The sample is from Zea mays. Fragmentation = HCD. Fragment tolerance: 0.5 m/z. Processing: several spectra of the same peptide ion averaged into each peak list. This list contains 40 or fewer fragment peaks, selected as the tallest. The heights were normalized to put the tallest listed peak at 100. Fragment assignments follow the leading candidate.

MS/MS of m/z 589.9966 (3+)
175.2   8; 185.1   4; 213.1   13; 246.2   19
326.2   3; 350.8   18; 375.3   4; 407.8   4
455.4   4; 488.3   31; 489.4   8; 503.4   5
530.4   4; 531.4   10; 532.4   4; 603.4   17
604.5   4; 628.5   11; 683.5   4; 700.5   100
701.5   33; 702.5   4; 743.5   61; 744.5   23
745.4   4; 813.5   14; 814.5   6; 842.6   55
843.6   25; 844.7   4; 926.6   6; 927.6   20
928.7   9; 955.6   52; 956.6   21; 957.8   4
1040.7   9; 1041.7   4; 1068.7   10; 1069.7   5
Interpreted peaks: 175.2 -> y1; 246.2 -> y2; 375.3 -> y3; 488.3 -> y4; 603.4 -> y5; 700.5 -> y6; 350.8 -> y6++; 813.5 -> y7; 926.6 -> y8; 531.4 -> b4; 628.5 -> b5; 743.5 -> b6; 842.6 -> b7; 955.6 -> b8; 1068.7 -> b9; 683.5 -> y6-NH3; 503.4 -> a4; 927.6 -> a8; 1040.7 -> a9; 489.4 -> y4 13C; 532.4 -> b4 13C; 604.5 -> y5 13C; 701.5 -> y6 13C; 744.5 -> b6 13C; 814.5 -> y7 13C; 843.6 -> b7 13C; 956.6 -> b8 13C; 1069.7 -> b9 13C
Plausible peptides:
1) RFQVPDVLLPDLEAR | 99%
Mods: none; Chemical formula: C80H130N22O23; Intensity explained: 90%; Cleavages seen: 11 of 14